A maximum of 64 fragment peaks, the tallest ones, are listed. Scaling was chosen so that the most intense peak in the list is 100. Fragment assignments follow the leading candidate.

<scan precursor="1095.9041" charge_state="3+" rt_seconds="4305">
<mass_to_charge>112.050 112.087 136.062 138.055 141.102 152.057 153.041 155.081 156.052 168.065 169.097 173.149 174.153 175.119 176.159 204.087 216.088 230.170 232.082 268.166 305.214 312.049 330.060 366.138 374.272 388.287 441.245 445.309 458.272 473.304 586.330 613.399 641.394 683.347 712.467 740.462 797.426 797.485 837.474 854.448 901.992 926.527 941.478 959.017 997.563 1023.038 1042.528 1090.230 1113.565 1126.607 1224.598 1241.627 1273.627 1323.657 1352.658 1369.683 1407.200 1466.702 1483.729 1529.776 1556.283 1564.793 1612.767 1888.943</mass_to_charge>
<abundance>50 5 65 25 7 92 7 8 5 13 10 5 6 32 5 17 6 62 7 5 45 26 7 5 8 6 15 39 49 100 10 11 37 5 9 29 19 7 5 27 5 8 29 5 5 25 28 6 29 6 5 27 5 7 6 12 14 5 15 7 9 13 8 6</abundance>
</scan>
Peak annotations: 175.119 y1, 458.272 y4, 586.330 y5, 797.426 y7, 854.448 y8, 941.478 y9, 1042.528 y10, 1113.565 y11, 1369.683 y13, 1483.729 y14, 1612.767 y15, 1273.627 y21^2, 1407.200 y24^2, 473.304 b2, 641.394 b4, 740.462 b5, 797.485 b6, 926.527 b7, 997.563 b8, 1126.607 b9, 1241.627 b10, 837.474 b11^2, 901.992 b12^2, 959.017 b13^2, 1023.038 b14^2, 1556.283 b25^2, 441.245 y4-NH3, 683.347 y6-NH3, 1224.598 y12-NH3, 1352.658 y13-NH3, 1466.702 y14-NH3, 374.272 a1, 445.309 a2, 613.399 a4, 712.467 a5, 1090.230 parent-NH3^3, 141.102 int. AP-CO, 155.081 int. GP, 169.097 int. AP, 268.166 int. PAV, 112.087 Imm-R-NH3, 305.214 whole tag
Peptide matches:
1. [TMTpro]-PAPAVGEAEDK[TMTpro]ENQQATSGPNQPSVR, confident
Modified residues: a TMTpro tag on the N-terminus and a TMTpro tag on K11 | Molecular formula: C126[13C]14H227N37[15N]4O49 | Mass error: +0.7 ppm | Explained intensity: 62% | Protein match: Y-box-binding protein 3 (YBX3, P16989) | Protein's organism: Homo sapiens | Observed mass: 3284.690 Da | Order not shown by the fragments: P1-A2, P3-A4, P20-N21, P23-V25

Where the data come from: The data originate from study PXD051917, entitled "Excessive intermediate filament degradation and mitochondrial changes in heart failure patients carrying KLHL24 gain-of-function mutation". Biological source: Homo sapiens. The protein sample was treated with trypsin for digestion. For these measurements the instrument was Orbitrap Exploris 480 and fragmentation was done by HCD.